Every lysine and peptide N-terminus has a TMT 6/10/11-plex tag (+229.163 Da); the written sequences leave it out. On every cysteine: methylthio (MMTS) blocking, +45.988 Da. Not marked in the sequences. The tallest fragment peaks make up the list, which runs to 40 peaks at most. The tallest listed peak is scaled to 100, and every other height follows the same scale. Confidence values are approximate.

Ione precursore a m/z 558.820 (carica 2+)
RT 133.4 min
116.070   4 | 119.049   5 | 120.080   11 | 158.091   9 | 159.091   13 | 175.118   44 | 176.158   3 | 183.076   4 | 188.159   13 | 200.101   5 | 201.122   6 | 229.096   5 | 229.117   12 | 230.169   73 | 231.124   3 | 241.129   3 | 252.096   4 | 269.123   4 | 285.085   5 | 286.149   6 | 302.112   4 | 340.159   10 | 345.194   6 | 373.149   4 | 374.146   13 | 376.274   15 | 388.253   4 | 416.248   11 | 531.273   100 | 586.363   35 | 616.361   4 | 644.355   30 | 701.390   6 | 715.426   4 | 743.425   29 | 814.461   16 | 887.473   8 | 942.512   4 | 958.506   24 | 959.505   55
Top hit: WDIVAQR (confidence 99%)
Modified residues: only the fixed ones | Molecular formula: C48[13C]4H82N13[15N]O13 | Theoretical neutral mass: 1115.6290 Da | Matched intensity: 66% | Bonds covered: 6 of 6 | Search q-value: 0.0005 | Measured neutral mass: 1115.625 Da
Ion assignments: 175.118 is y1, 586.363 is y5, 701.390 is y6, 416.248 is b1, 531.273 is b2, 644.355 is b3, 743.425 is b4, 814.461 is b5, 942.512 is b6, 158.091 is y1-NH3, 286.149 is y2-NH3, 388.253 is a1, 616.361 is a3, 715.426 is a4, 200.101 is int(AQ), 201.122 is int(DI-CO), 229.117 is int(DI), 159.091 is imm(W), 230.169 is cleaved tag

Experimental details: Organisms in this study: Mus musculus and Rattus norvegicus. The protease used was trypsin. The peptides were measured on Q Exactive HF.